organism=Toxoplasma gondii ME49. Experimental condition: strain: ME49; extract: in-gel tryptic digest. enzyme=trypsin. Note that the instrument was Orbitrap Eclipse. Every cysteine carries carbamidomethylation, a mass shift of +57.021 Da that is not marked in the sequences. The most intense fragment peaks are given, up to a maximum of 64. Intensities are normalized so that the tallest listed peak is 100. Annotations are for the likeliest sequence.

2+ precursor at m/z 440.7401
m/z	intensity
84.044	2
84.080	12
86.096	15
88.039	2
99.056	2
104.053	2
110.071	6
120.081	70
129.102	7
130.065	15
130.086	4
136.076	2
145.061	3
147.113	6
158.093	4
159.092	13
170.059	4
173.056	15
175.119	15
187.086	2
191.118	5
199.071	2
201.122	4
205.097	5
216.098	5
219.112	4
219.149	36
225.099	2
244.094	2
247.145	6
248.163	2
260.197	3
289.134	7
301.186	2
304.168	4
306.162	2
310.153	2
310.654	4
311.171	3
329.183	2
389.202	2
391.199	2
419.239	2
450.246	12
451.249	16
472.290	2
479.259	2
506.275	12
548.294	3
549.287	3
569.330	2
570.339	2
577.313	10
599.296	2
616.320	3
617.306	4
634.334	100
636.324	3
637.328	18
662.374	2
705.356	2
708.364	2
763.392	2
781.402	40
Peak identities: 86.096 (Imm-L/I), 104.053 (Imm-M), 120.081 (Imm-F), 158.093 (y1-NH3), 175.119 (y1), 201.122 (internal SL), 205.097 (internal FG), 216.098 (internal GAS), 219.149 (a2), 247.145 (b2), 289.134 (y2-NH3), 304.168 (b3), 306.162 (y2), 329.183 (internal GASL), 419.239 (y3), 506.275 (y4), 577.313 (y5), 616.320 (y6-H2O), 617.306 (y6-NH3), 634.334 (y6), 763.392 (y7-H2O), 781.402 (y7)
Hits:
  VFGASLMR	99%
Molecular formula: C39H65N11O10S
Calculated mass: 879.4637 Da
Mass error: +2.3 ppm
Share of listed intensity explained: 64%
From protein: Trichohyalin (TGME49_225200, S8EXC3)
Location: 115-122
Taxon: Toxoplasma gondii